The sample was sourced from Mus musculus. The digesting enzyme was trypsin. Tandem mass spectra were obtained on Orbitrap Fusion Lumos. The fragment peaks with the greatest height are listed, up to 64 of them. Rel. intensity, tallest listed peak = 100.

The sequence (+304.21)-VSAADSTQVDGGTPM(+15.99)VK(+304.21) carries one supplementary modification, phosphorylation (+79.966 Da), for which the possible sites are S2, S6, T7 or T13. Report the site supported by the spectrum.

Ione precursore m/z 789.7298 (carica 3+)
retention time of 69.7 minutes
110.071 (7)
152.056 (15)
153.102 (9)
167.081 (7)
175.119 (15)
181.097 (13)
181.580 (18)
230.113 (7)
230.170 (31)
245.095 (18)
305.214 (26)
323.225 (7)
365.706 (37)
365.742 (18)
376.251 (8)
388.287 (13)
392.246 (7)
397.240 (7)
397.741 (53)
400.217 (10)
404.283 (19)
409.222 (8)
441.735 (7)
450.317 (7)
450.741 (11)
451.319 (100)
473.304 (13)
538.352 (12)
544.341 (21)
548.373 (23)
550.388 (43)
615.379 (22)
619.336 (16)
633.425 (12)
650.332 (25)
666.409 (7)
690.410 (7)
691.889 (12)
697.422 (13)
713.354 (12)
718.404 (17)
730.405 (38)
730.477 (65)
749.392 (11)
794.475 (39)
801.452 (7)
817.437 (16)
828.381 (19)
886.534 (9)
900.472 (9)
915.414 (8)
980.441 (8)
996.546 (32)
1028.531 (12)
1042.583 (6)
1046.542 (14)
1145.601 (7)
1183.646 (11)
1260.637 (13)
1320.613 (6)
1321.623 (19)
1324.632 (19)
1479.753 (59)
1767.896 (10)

Localized to S2: (+304.21)-VS(+79.97)AADSTQVDGGTPM(+15.99)VK(+304.21). Localization to S2 is in line with b4 at 713.354 and b5 at 828.381; localization to S6 is not. The ions b4 at 713.354, b5 at 828.381 and b6 at 915.414 fit S2 and not T7. A modification at S2 accounts for b4 at 713.354, b5 at 828.381 and b6 at 915.414, whereas one at T13 does not.

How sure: firm
Annotated peaks: 451.319 y1 | 730.477 y4-CH4SO | 397.741 y4++ | 550.388 y2 | 794.475 y4 | 730.405 b5-H3PO4 | 305.214 whole tag | 615.379 b4-H3PO4 | 544.341 b3-H3PO4 | 828.381 b5 | 404.283 b1 | 365.742 y4-CH4SO++ | 817.437 b6-H3PO4 | 1046.542 b8-H3PO4 | 697.422 y3 | 1260.637 b10-H3PO4 | 473.304 b2-H3PO4 | 633.425 y3-CH4SO | 713.354 b4 | 915.414 b6 | 1145.601 b9-H3PO4